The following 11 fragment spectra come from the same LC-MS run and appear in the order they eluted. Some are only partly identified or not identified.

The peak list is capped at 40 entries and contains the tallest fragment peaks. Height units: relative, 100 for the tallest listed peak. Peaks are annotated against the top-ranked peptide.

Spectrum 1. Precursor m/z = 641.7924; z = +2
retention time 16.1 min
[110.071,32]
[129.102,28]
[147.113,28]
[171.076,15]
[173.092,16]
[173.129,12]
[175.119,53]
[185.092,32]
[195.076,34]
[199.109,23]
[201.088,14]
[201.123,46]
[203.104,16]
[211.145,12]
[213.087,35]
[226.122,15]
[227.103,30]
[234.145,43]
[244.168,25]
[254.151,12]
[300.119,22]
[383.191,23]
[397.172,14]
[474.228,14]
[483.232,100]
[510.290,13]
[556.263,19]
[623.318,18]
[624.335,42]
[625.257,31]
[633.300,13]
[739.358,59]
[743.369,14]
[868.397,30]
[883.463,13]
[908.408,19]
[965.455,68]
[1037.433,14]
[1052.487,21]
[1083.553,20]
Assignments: y(1) (147.113), y(2) (234.145), y(4) (510.290), y(5) (624.335), y(6) (739.358), y(7) (868.397), y(8) (965.455), y(8)++ (483.232), y(9) (1052.487), y(1)-H2O (129.102), y(8)-H2O++ (474.228), b(2)-H2O (213.087), b(3)-H2O (300.119), b(4)-H2O (397.172), a(2) (203.104), int LS-CO (173.129), int SP (185.092), int PE-CO (199.109), int LS (201.123), int PE (227.103)
Top candidate: ETSPEN[Deamidated]NYLSK
Match probability: 90%
Alternative assignments: ETSPENN[Deamidated]YLSK, probability 10%
Mods: deamidation on N6
Share of listed intensity explained: 62%

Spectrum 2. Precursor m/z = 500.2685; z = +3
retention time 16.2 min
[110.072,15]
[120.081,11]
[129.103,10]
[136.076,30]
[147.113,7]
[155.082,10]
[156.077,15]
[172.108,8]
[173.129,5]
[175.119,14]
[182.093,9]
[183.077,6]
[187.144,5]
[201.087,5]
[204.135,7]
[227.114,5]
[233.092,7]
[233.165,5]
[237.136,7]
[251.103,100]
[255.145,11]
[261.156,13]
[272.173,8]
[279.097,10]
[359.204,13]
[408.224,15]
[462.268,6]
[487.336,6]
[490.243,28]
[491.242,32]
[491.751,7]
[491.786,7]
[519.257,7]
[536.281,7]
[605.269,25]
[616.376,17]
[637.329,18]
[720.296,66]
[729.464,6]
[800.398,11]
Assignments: y(1) (156.077), y(2) (227.114), b(2) (237.136), immonium H (110.072)
Top candidate: VHVNHSPSISTLAH
Match probability: 35%

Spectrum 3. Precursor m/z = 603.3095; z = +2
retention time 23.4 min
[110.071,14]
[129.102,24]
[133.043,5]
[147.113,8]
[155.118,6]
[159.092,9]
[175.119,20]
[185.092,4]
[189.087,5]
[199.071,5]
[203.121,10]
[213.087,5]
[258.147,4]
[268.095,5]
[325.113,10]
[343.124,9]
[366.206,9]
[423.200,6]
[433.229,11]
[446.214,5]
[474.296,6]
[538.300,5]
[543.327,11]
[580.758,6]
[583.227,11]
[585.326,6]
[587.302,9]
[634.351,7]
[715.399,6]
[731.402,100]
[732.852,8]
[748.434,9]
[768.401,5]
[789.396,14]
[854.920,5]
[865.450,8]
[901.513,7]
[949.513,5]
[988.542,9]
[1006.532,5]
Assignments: y(1) (175.119), y(6) (634.351), y(7) (731.402), y(7)++ (366.206), y(9) (901.513), y(10) (988.542), b(2)-H2O (199.071), b(4)-H2O (343.124), a(2) (189.087), int PS (185.092), int SGL (258.147)
Top candidate: ESSGLPSTLGTR as its M+1 isotope
Match probability: 99%
Mods: none
Share of listed intensity explained: 43%

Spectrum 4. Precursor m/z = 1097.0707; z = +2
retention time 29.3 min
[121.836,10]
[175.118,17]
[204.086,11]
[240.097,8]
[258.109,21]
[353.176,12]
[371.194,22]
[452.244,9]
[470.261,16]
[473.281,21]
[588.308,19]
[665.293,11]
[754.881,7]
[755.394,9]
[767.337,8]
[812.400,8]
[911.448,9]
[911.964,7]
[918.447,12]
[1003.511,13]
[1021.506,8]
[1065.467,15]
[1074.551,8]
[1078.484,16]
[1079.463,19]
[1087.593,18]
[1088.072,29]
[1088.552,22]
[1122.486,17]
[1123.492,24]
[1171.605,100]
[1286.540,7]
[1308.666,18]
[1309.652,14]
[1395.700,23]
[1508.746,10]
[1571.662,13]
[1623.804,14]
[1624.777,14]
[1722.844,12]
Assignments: y(1) (175.118), y(4) (473.281), y(5) (588.308), y(8) (918.447), y(10) (1074.551), y(11) (1171.605), y(12) (1308.666), y(13) (1395.700), y(14)++ (754.881), y(15) (1623.804), y(15)++ (812.400), y(16) (1722.844), b(2) (258.109), b(3) (371.194), b(4) (470.261), b(2)-H2O (240.097), b(3)-H2O (353.176), b(4)-H2O (452.244), b(9)-H2O (1003.511), p-NH3++ (1088.072)
Top candidate: EQIVVDLSHPGVSKDDQVAR as its M+1 isotope
Match probability: 99%
Mods: none
Share of listed intensity explained: 60%

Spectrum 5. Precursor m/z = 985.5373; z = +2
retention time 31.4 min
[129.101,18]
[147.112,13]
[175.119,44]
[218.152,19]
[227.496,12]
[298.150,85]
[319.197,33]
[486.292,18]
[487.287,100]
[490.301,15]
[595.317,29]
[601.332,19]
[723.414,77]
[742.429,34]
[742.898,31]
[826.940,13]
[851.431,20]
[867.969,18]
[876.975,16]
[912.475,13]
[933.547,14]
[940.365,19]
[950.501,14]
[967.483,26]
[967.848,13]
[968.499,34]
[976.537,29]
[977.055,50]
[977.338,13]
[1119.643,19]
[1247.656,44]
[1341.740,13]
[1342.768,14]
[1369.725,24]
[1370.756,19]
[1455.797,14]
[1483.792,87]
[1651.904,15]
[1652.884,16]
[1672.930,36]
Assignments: y(1) (147.112), y(2) (218.152), y(3) (319.197), y(5) (487.287), y(6) (601.332), y(8) (851.431), y(9) (950.501), y(12) (1247.656), y(16) (1672.930), b(2) (298.150), b(5) (595.317), b(6) (723.414), b(8) (933.547), b(10) (1119.643), b(12) (1369.725), b(13) (1483.792), b(15) (1651.904), b(16)++ (876.975), b(17)++ (912.475), y(1)-H2O (129.101), b(16)-H2O++ (867.969), a(13) (1455.797), p-H2O++ (976.537)
Top candidate: [Delta:H(2)C(2)]-RDPSLKPLSVSYNPATAK
Match probability: 85%
Mods: an acetaldehyde adduct on the N-terminus
Share of listed intensity explained: 66%

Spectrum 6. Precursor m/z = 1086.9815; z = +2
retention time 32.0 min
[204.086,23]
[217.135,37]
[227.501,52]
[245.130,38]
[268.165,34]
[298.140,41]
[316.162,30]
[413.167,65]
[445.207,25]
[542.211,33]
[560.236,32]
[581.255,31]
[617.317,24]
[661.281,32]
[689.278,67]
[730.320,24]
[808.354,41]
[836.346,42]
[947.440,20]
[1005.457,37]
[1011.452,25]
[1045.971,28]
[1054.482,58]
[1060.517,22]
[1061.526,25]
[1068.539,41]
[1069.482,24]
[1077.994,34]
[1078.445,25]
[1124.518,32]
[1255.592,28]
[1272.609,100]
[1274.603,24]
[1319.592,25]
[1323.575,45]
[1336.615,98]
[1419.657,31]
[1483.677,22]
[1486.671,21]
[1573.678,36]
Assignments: y(6) (730.320), y(9) (1011.452), y(10) (1124.518), y(12) (1336.615), y(13) (1483.677), b(2) (245.130), b(3) (316.162), b(4) (445.207), b(5) (560.236), b(6) (689.278), b(7) (836.346), y(9)-CH4SO (947.440), y(12)-CH4SO (1272.609), y(12)-NH3 (1319.592), a(2) (217.135), a(6) (661.281), a(7) (808.354), p-CH4SO++ (1054.482), int PAE (298.140), int PAED (413.167), int PAEDE (542.211)
Top candidate: FPAEDEFPDLSGHNNHM[Oxidation]AK as its M+1 isotope
Match probability: 98%
Mods: oxidation on M17
Share of listed intensity explained: 60%

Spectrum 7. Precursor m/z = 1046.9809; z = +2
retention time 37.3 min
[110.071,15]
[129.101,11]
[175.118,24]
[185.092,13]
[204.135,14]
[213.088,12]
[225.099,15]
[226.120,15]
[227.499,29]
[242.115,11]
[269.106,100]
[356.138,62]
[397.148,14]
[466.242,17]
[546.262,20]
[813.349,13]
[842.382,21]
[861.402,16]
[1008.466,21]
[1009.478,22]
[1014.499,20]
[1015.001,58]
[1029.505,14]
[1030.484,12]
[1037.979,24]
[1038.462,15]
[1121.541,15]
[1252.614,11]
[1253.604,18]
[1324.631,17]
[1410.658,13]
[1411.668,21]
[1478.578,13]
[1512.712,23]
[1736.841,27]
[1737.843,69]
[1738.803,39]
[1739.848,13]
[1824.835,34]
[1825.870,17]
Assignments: y(1) (175.118), y(5) (546.262), y(8) (861.402), y(9) (1008.466), y(10) (1121.541), y(11) (1252.614), y(13) (1410.658), y(16) (1736.841), b(2) (269.106), b(3) (356.138), p-NH3++ (1037.979), immonium H (110.071), y(9) iso1 (1009.478), y(13) iso1 (1411.668), y(16) iso1 (1737.843)
Top candidate: MHSPQTSAMLFTVDNEAGR as its M+1 isotope
Match probability: 80%

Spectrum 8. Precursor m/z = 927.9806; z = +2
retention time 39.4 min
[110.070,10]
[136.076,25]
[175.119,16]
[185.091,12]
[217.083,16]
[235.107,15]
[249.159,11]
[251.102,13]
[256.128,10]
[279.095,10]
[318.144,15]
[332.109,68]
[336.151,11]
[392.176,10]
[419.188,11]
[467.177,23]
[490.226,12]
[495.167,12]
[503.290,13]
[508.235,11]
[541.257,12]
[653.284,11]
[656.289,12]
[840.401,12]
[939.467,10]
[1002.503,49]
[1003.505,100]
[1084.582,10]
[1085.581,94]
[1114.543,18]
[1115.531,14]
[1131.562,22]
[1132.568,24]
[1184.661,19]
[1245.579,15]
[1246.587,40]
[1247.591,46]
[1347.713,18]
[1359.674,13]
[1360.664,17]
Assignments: y(10) (1085.581), y(11) (1184.661), y(12) (1347.713), b(2) (235.107), b(3) (336.151), b(5) (508.235), b(3)-H2O (318.144), b(4)-H2O (419.188), b(5)-H2O (490.226), b(6)-H2O (653.284), int PSEQV (541.257), int PSEQVN[Deamidated] (656.289), immonium Y (136.076)
Top candidate: YATTAYVPSEQVN[Deamidated]LAVK
Match probability: 60%
Alternative assignments: YATTAYVPSEQ[Deamidated]VNLAVK, probability 20%

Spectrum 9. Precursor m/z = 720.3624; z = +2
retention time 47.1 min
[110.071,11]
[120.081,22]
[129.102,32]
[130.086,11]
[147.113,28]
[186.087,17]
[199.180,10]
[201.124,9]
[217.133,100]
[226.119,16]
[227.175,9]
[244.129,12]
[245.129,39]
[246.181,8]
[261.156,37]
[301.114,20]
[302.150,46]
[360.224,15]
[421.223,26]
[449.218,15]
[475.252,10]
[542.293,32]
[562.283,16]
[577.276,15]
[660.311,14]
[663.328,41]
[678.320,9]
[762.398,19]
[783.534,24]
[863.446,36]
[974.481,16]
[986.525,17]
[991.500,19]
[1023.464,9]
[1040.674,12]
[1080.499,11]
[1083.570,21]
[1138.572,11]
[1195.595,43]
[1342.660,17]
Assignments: y(1) (147.113), y(2) (261.156), y(3) (360.224), y(4) (475.252), y(5) (562.283), y(6) (663.328), y(7) (762.398), y(8) (863.446), y(9) (991.500), y(10) (1138.572), y(11) (1195.595), y(12) (1342.660), b(2) (245.129), b(3) (302.150), b(4) (449.218), b(5) (577.276), b(6) (678.320), b(10) (1080.499), y(1)-H2O (129.102), y(1)-NH3 (130.086), y(2)-NH3 (244.129), y(9)-NH3 (974.481), b(6)-H2O (660.311), a(2) (217.133), a(4) (421.223), int TV (201.124), immonium F (120.081)
Top candidate: PFGFQTVTSDVNK
Match probability: 99%
Mods: none
Share of listed intensity explained: 76%

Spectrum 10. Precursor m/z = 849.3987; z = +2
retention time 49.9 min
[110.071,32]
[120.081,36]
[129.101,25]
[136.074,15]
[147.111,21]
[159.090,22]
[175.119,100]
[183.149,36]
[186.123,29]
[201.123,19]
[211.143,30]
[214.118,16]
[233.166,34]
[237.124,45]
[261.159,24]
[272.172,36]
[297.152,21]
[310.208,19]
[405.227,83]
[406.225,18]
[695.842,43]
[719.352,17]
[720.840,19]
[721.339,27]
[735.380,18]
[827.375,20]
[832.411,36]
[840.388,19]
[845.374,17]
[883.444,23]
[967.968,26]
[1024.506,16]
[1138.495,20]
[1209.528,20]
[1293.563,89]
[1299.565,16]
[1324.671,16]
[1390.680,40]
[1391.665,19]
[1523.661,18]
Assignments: none made
Top candidate: no reliable match

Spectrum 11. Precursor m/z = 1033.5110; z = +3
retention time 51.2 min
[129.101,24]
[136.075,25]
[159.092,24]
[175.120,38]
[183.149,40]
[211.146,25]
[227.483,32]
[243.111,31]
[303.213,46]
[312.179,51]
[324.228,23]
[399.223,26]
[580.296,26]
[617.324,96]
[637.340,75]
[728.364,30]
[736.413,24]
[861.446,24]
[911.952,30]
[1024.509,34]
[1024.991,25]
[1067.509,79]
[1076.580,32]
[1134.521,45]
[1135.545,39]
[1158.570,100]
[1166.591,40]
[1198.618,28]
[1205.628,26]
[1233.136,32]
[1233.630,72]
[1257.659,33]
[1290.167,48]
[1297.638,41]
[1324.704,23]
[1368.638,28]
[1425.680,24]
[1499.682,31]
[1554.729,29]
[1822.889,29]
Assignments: y(1) (175.120), y(2) (303.213), y(10) (1158.570), y(11) (1257.659), y(23)++ (1233.630), y(24)++ (1290.167), b(18)-H2O (1822.889), b(18)-H2O++ (911.952)
Top candidate: ASC[Carbamidomethyl]SLIAFN[Deamidated]SDHPGVLGIVPLESQGEDKR as its M+1 isotope
Match probability: 60%

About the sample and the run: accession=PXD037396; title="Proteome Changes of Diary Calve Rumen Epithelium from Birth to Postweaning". The biological material was derived from Bos taurus. The sample: strain: Holstein; material: rumen epithelium. Proteolysis was carried out with trypsin. Fragment spectra were generated by HCD and measured on Q Exactive HF.